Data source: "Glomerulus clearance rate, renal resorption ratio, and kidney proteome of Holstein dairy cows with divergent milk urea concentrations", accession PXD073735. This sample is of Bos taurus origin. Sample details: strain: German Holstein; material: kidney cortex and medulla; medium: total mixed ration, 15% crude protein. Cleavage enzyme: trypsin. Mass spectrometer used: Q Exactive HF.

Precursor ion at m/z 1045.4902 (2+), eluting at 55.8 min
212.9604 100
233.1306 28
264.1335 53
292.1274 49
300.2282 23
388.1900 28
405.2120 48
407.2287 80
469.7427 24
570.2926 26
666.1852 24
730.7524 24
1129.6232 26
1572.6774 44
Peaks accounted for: {"y3+": 407.23, "y4+": 570.29, "y14+": 1572.68, "b2+": 292.13, "b3+": 405.21, "b3-NH3+": 388.19, "a2+": 264.13}
Proposed peptide: QYIIDNNGIDSEASYPYK, probability 90%
Mods: none
Mass error: +0.9 ppm
Explained intensity: 57%
Cleavages seen: 5 of 17
From protein: Cathepsin S (CTSS, P25326)
Position in protein: 190-207